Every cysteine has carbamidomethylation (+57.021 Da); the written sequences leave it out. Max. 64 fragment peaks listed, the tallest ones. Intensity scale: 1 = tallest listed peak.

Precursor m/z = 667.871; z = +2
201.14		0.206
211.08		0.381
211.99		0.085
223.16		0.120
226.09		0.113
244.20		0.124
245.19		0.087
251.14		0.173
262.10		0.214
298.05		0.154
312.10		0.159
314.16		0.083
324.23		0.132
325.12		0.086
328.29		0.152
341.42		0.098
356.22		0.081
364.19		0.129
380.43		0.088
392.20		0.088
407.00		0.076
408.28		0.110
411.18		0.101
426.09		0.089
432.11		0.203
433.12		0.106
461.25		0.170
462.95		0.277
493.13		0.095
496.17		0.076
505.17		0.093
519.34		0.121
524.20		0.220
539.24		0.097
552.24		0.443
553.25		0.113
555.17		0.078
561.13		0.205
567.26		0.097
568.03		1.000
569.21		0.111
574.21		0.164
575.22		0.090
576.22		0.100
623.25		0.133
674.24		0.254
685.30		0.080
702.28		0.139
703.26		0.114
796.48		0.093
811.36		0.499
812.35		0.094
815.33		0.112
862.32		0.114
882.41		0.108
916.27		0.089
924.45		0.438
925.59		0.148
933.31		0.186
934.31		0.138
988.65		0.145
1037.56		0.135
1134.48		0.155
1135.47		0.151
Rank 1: AEPILHIEGLDK
Confidence: 0.99
Alternatives: none
Mods: none | Molecular formula: C60H99N15O19 | Calculated monoisotopic mass: 1333.7242 Da | Explained intensity: 41% | Bonds covered: 8 of 11 | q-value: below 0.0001 | Source protein: Uncharacterized ABC transporter ATP-binding protein YdbJ (ydbJ, P96605) | Location: 2-13 | Order taken from the database: A1-E2, G9-L10, D11-K12
Ion assignments: b2 = 201.14, y2 = 262.10, b3 = 298.05, b4 = 411.18, y4 = 432.11, a5 = 496.17, y9++ = 519.34, b5 = 524.20, y5 = 561.13, y10++ = 568.03, y6 = 674.24, y7 = 811.36, y7 13C = 812.35, y8 = 924.45, y8 13C = 925.59, y9 = 1037.56, y10 = 1134.48

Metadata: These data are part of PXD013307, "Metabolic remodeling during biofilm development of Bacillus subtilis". Species: Bacillus subtilis subsp. subtilis NCIB 3610 = ATCC 6051 = DSM 10. Experimental condition: strain: NCIB 3610; material: pellicle biofilm cells; time: 32 h. Enzyme used for proteolysis: trypsin. Spectra were acquired by HCD fragmentation. The fragment scans are low resolution (about ±0.5 m/z).